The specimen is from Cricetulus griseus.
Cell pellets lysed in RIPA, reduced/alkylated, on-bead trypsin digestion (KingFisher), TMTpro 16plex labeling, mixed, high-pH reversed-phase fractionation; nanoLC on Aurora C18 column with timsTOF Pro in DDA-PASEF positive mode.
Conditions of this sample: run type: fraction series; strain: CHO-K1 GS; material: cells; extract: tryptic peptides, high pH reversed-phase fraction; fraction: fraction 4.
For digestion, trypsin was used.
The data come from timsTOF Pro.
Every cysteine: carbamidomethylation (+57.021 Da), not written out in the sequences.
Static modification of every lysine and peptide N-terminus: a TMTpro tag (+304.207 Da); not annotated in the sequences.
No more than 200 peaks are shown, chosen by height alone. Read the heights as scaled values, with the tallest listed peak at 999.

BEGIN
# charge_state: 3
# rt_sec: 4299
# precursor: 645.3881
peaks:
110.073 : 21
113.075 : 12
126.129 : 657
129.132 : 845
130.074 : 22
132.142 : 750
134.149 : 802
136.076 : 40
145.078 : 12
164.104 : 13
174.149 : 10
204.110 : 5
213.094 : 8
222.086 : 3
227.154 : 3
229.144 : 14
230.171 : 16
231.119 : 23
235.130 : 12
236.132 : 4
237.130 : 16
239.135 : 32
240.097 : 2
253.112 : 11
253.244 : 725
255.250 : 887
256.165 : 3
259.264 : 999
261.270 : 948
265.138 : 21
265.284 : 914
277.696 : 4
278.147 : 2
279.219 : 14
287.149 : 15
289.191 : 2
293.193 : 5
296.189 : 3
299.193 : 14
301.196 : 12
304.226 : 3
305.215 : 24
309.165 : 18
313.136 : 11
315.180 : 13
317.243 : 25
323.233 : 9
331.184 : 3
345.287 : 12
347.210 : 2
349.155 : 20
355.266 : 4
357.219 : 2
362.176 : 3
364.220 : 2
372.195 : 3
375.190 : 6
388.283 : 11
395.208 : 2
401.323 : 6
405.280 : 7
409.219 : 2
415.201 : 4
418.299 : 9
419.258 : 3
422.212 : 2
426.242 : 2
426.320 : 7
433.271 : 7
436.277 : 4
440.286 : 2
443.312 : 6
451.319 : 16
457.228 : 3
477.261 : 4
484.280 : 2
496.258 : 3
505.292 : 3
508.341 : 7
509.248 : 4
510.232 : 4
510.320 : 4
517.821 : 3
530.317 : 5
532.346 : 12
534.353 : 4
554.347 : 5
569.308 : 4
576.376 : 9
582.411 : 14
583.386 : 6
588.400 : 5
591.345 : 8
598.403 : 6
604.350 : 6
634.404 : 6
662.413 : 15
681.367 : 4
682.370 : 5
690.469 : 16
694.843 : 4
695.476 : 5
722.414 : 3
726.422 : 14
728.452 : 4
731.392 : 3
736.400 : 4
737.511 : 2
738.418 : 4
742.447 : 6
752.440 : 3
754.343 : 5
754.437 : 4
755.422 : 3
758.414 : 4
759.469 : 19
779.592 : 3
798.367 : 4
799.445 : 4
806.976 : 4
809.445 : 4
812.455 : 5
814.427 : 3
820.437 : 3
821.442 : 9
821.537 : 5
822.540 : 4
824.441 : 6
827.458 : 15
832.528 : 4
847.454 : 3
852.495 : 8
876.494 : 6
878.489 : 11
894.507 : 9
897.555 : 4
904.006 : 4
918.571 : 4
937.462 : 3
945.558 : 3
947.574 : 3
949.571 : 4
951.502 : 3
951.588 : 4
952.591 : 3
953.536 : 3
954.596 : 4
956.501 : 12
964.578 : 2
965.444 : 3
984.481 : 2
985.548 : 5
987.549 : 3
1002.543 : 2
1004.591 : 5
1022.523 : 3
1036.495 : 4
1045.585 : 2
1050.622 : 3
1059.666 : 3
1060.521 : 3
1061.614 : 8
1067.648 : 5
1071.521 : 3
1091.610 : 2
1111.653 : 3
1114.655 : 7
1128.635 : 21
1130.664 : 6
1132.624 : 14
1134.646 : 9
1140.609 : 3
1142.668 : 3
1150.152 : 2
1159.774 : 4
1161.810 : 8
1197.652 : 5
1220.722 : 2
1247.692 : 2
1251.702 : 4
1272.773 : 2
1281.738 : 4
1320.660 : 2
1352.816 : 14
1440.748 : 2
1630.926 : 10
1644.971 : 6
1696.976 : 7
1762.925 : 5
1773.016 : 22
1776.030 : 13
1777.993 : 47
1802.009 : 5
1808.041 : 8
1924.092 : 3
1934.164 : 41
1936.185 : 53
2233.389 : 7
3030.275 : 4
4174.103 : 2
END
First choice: KLQETSGMK (0.90)
Mods: only the fixed ones; Formula: C66[13C]21H151N15[15N]6O24S; Error: -3.3 ppm; Order not fixed by the main ion series: L2-Q3, S6-G7
Assigned peaks:
y1+ +K: 451.319
y4+ +SGM: 726.422
y5+ +T: 827.458
y6+ +E: 956.501
y8+ +LQ: 1197.652
b1+ +K: 737.511
b4++ +LQE: 554.347
b7+ +TSG: 1352.816
y5-H2O+: 809.445
precursor+: 1934.164
tag ion: 305.215
reporter: 126.129
reporter: 129.132
reporter: 132.142
reporter: 134.149